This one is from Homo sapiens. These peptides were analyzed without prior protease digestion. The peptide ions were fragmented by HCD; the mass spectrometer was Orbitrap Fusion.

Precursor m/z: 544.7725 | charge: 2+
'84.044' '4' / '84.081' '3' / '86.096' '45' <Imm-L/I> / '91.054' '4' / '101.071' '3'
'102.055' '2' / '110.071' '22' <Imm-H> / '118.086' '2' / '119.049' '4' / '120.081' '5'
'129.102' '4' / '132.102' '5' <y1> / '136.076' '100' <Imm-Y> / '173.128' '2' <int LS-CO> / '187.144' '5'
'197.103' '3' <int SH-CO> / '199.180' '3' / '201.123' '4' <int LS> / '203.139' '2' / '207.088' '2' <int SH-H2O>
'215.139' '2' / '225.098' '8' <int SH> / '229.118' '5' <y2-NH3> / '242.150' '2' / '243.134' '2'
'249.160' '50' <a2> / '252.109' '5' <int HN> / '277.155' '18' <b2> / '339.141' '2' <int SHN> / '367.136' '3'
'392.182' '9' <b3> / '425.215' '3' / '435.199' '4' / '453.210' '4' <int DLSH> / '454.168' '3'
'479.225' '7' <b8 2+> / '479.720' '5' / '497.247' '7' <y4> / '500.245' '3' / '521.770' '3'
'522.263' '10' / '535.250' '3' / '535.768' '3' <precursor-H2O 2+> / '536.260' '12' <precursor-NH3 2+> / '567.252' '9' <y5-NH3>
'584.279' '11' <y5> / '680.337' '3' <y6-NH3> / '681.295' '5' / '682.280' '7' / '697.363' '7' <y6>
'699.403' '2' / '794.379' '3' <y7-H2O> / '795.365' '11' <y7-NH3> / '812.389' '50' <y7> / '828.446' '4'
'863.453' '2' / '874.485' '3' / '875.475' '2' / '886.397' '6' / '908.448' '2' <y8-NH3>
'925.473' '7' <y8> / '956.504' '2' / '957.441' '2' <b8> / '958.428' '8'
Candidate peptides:
1. YLDLSHNNL [very strong]
Formula: C48H73N13O16 | Mass error: +0.6 ppm | Explained intensity: 77% | Cleavages seen: 6 of 8 | Organism: Homo sapiens | Measured neutral mass: 1087.530 Da | Order not fixed by the main ion series: H6-N8